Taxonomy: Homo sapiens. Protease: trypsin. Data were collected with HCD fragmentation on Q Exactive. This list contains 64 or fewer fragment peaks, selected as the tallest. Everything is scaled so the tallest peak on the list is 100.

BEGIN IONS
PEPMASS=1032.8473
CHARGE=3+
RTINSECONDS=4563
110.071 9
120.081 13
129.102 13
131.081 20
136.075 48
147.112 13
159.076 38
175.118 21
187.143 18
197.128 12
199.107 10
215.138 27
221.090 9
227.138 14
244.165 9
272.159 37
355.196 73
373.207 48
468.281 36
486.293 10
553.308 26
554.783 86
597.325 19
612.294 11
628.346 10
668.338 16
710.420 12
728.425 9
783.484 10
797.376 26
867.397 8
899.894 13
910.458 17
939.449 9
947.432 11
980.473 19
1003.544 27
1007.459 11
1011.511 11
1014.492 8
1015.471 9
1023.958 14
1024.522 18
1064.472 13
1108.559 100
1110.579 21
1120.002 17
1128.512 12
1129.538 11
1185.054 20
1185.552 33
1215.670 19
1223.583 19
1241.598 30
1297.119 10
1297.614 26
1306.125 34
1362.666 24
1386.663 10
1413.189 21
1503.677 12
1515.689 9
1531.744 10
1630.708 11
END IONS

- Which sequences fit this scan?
  SALTIQ(deam)LIQNHFVDEYDPTIEDSYRK 0.99

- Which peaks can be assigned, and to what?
  H immonium (110.07); F immonium (120.08); y(1)-H2O (129.10); a(2) (131.08); Y immonium (136.08); y(1) (147.11); b(2) (159.08); int LT-CO (187.14); int LT-H2O (197.13); int PT (199.11); int LT (215.14); a(3) (244.17); b(3) (272.16); b(4)-H2O (355.20); b(4) (373.21); b(5)-H2O (468.28); b(5) (486.29); y(4) (553.31); y(9)²⁺ (554.78); b(6)-H2O (597.33); y(10)²⁺ (612.29); y(5) (668.34); b(7) (728.43); y(6) (797.38); y(7) (910.46); y(16)²⁺ (1007.46); y(8) (1011.51); y(17)²⁺ (1064.47); y(9) (1108.56); y(18)-NH3²⁺ (1120.00); y(18)²⁺ (1128.51); y(19)²⁺ (1185.05); y(19)²⁺ isotope (1185.55); y(10) (1223.58); y(20)²⁺ (1241.60); y(21)-H2O²⁺ (1297.12); y(21)-NH3²⁺ (1297.61); y(21)²⁺ (1306.13); y(22)²⁺ (1362.67); y(11) (1386.66); y(23)²⁺ (1413.19); y(12) (1515.69); y(13) (1630.71)

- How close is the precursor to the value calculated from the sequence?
  theoretical_mz=1032.8435; error=+3.7 ppm.

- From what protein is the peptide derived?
  GTPase HRas (HRAS, P01112), residues 17 to 42; it is shared, with other genes numbering 2.

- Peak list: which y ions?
  y1, y4, y5, y6, y7, y8, y9, y10, y11, y12, y13, y16, y17, y18, y19, y20, y21, y22 and y23.